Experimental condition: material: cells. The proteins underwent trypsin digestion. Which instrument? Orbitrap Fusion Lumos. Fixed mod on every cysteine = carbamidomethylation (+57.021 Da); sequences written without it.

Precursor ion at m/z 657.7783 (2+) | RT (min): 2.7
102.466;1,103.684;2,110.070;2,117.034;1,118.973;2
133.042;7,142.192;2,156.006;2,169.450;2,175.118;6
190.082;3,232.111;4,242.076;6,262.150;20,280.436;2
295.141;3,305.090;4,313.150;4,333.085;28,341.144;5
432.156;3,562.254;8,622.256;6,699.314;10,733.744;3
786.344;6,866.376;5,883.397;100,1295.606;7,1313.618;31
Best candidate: GDCVPSHGQDSR, high
Mods: only the fixed ones
Elemental formula: C50H79N19O21S
Theoretical neutral mass: 1313.5419 Da
Precursor mass error: +0.1 ppm
Intensity explained: 72%
Cleavages seen: 7 of 11
Assignments: 883.397 (y8); 333.085 (b3); 262.150 (y2); 699.314 (y6); 562.254 (y5); 133.042 (imm C(cam)); 175.118 (y1); 786.344 (y7); 622.256 (int PSHGQD); 866.376 (y8-NH3); 305.090 (a3); 432.156 (b4); 110.070 (imm H)